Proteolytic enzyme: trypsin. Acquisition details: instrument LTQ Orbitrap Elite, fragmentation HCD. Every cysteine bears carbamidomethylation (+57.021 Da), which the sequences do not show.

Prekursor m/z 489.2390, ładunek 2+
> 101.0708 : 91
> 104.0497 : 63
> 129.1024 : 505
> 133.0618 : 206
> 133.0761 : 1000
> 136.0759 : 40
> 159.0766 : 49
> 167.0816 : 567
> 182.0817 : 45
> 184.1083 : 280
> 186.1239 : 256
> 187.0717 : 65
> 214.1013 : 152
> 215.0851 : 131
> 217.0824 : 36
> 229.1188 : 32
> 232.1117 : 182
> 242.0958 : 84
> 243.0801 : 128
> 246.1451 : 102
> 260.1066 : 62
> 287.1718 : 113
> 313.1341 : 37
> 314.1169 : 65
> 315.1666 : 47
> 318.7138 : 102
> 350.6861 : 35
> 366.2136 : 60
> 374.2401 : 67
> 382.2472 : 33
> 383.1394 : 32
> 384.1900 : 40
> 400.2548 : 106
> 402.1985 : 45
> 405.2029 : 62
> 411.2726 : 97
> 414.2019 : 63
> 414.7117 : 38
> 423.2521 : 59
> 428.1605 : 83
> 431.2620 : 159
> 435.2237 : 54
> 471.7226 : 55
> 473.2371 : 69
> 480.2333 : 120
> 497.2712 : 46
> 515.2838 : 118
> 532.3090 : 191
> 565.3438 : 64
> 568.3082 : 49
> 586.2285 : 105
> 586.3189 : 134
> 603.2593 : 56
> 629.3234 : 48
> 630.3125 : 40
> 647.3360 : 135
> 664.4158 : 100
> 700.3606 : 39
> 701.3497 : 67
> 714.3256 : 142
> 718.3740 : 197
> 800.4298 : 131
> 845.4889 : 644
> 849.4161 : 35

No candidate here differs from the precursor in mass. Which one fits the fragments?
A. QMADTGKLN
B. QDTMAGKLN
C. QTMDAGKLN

A, which is QMADTGKLN. The matched b and y ions number 9 for A, 5 for B and 5 for C.

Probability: 0.99
What each peak is: 101.0708 a(1); 133.0618 y(1); 229.1188 y(2)-17; 232.1117 a(2); 242.0958 b(2)-18; 243.0801 b(2)-17; 246.1451 y(2); 260.1066 b(2); 287.1718 internal TGK; 313.1341 b(3)-18; 314.1169 b(3)-17; 315.1666 y(6)-18^2; 350.6861 y(7)-18^2; 374.2401 y(3); 400.2548 internal TGKL; 402.1985 internal DTGK; 428.1605 b(4)-18; 431.2620 y(4); 480.2333 p-18^2; 515.2838 y(5)-17; 532.3090 y(5); 586.2285 b(6)-18; 629.3234 y(6)-18; 630.3125 y(6)-17; 647.3360 y(6); 700.3606 y(7)-18; 701.3497 y(7)-17; 714.3256 b(7)-18; 718.3740 y(7); 849.4161 y(8)